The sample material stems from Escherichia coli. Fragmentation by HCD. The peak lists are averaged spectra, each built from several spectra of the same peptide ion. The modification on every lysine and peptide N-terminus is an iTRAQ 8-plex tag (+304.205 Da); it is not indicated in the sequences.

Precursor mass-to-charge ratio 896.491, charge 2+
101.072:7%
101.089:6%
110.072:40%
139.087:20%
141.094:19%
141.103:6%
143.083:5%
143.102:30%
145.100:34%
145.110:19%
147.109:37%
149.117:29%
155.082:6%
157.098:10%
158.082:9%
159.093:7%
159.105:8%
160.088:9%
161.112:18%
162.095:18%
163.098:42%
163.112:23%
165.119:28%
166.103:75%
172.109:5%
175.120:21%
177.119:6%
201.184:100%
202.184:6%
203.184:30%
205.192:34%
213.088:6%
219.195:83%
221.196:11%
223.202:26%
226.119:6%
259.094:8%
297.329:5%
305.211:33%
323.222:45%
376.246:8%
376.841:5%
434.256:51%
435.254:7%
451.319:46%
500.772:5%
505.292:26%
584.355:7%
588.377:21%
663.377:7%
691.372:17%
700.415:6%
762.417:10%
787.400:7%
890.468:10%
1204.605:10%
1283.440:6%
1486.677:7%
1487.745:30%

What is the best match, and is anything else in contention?
EAWAQWQHK - 0.99

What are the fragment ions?
b1 434.256, y1 451.319, H immonium 110.072, whole tag 305.211, b2 505.292, y2 588.377, b3 691.372, b5 890.468, b7 1204.605, a3 663.377, W immonium 159.093, b1 M+1 435.254, Q immonium 101.072

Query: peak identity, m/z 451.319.
At m/z 451.319: y1, corresponding to the last residue (K), charge 1+.

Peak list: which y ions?
y1 and y2.

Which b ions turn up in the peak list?
b1, b2, b3, b5 and b7.